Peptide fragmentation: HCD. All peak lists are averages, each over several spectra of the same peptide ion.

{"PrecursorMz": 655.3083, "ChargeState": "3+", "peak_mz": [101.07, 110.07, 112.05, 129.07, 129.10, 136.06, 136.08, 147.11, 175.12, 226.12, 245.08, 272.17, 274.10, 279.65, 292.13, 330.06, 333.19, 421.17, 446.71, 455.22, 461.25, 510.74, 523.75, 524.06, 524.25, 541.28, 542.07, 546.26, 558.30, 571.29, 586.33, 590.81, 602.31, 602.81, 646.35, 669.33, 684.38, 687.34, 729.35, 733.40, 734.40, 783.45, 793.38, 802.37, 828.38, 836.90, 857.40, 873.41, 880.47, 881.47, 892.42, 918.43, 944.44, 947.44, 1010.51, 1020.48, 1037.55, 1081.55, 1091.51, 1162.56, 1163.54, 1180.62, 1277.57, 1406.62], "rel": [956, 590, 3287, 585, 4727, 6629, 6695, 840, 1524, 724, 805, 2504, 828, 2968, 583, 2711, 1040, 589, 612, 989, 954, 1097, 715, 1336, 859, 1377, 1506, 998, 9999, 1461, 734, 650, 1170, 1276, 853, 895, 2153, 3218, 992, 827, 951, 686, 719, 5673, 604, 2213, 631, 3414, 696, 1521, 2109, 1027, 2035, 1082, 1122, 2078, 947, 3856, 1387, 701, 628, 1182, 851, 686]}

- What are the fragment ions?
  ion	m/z
a2	101.07
b2	129.07
immonium Y	136.08
y1	175.12
int(PQ)	226.12
int(DE)	245.08
y5^2	279.65
b3	292.13
y3	333.19
b8^2	446.71
y4	461.25
b9^2	510.74
y5-NH3	541.28
b10^2	546.26
y5	558.30
y6-H2O	669.33
y6	687.34
y14^2	793.38
y7	802.37
y15-NH3^2	828.38
y15^2	836.90
y8	873.41
b8	892.42
y16^2	918.43
y9	944.44
b9	1020.48
b10	1091.51
b11	1162.56
b11 isotope	1163.54
b12	1277.57
b13	1406.62

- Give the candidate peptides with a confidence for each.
  AGYSLRDEQAADEPQASR, 0.99

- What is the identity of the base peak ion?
  At m/z 558.30: y5, corresponding to the last 5 residues (PQASR), charge 1+.

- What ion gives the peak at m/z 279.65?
  The peak at m/z 279.65 is the ion y5^2, which here means the last 5 residues (PQASR), charge 2+.

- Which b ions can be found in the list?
  b2, b3, b8, b9, b10, b11, b12 and b13.